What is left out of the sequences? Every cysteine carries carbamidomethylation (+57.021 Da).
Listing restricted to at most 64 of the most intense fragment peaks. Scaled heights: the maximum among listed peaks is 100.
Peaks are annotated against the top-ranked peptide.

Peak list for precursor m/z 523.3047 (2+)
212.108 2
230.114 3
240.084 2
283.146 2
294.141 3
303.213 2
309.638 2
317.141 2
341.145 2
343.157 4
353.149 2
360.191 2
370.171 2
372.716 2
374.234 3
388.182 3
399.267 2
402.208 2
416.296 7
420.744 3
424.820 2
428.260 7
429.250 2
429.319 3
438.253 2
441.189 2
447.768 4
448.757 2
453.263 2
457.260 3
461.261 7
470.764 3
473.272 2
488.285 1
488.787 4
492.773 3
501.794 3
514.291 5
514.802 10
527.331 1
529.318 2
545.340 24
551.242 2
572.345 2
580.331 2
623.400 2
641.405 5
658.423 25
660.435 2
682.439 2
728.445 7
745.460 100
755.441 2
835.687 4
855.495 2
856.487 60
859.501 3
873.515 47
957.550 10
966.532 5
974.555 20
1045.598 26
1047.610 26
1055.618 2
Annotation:
- y2, 303.213
- y3, 416.296
- y4, 545.340
- y5, 658.423
- y6, 745.460
- y7, 873.515
- y8, 974.555
- b4, 388.182
- y3-NH3, 399.267
- y4-H2O, 527.331
- y7-H2O, 855.495
- y7-NH3, 856.487
- y7-H2O^2, 428.260
- b4-H2O, 370.171
- parent, 1045.598
- internal TQ, 230.114
Top hit: ATQSLEIKR
Confidence: firm, 99%
Lower-ranked matches: nothing close
Formula: C44H80N14O15
Precursor error: +2.0 ppm
Matched intensity: 66%
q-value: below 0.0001
Order taken from the database: K8-R9

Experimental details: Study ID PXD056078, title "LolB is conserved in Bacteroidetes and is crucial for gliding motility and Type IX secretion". Derived from Flavobacterium johnsoniae. For digestion, trypsin was used. Run on timsTOF Pro.